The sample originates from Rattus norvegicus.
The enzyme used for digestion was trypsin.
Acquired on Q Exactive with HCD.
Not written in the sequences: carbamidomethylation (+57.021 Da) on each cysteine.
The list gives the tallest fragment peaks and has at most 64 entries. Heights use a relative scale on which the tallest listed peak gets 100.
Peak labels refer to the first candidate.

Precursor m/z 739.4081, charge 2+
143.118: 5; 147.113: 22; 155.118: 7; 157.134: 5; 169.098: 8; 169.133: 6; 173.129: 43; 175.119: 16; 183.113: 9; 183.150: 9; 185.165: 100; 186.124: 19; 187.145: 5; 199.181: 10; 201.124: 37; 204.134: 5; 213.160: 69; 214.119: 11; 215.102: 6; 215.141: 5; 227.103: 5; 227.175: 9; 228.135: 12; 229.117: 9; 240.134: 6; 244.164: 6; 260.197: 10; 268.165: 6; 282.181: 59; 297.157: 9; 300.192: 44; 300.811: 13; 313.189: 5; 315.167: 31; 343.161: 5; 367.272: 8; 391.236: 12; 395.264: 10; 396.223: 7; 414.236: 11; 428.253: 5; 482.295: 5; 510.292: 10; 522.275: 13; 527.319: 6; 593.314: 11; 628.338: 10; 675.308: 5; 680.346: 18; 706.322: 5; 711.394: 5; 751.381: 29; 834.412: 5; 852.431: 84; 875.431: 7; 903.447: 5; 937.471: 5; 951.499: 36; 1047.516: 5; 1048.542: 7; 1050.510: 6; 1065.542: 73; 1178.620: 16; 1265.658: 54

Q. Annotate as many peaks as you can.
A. 147.113 (y1 +K), 260.197 (y2 +I), 391.236 (y3 +M), 522.275 (y4 +M), 593.314 (y5 +A), 680.346 (y6 +S), 751.381 (y7 +A), 852.431 (y8 +T), 951.499 (y9 +V), 1065.542 (y10 +N), 1178.620 (y11 +I), 1265.658 (y12 +S), 213.160 (b2 +VL), 300.192 (b3 +S), 527.319 (b5 +IN), 282.181 (b3-H2O), 395.264 (b4-H2O), 510.292 (b5-NH3), 185.165 (a2), 173.129 (LS-CO internal), 183.113 (LS-H2O internal), 186.124 (NV-CO internal), 201.124 (LS internal), 214.119 (NV internal), 228.135 (IN internal), 297.157 (SIN-H2O internal), 315.167 (SIN internal), 414.236 (SINV internal), 428.253 (LSIN internal)

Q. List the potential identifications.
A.
1) VLSINVTASAMMIK (confidence 99%)

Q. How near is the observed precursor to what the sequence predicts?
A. -1.9 ppm, based on a calculated m/z of 739.4095.

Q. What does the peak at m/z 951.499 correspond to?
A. m/z 951.499 is labelled y9, which refers to the last 9 residues (VTASAMMIK), charge 1+.